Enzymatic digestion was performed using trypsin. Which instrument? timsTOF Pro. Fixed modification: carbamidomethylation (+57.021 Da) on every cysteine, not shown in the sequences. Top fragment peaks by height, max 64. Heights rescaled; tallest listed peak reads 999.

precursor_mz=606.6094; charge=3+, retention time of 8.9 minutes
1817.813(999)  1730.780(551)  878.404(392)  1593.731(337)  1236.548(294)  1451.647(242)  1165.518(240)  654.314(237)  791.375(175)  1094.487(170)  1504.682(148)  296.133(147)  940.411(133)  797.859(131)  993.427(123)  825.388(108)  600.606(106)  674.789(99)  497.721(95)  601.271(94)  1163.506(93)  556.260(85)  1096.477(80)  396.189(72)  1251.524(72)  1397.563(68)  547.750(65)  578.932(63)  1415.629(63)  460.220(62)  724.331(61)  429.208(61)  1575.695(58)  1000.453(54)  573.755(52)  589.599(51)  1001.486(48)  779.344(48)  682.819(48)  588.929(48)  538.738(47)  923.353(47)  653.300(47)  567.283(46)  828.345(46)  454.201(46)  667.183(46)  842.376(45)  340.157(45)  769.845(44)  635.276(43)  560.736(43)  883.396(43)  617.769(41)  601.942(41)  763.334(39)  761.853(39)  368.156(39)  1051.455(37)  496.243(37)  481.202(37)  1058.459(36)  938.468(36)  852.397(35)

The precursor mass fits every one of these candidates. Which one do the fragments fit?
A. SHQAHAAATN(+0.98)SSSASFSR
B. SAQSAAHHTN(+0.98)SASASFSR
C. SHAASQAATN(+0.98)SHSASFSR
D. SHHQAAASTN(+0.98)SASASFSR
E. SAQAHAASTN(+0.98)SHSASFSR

C (SHAASQAATN(+0.98)SHSASFSR). Count of matched b and y ions: 6 for A, 7 for B, 23 for C, 6 for D and 14 for E.

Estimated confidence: near certain, 99%
Fragment matches:
296.133: b3
396.189: y7++
454.201: b5
496.243: y4
538.738: y10-H2O++
547.750: y10++
567.283: y5
573.755: b12-H2O++
600.606: parent-H2O+++
617.769: b13-NH3++
635.276: b7-H2O
653.300: b7
654.314: y6
682.819: y13++
724.331: b8
761.853: y15++
769.845: b16-H2O++
791.375: y7
825.388: b9
878.404: y8
940.411: b10
993.427: y9
1094.487: y10
1165.518: y11
1236.548: y12
1251.524: b13
1451.647: y14
1504.682: y15-H2O
1575.695: y16-H2O
1593.731: y16
1730.780: y17
1817.813: parent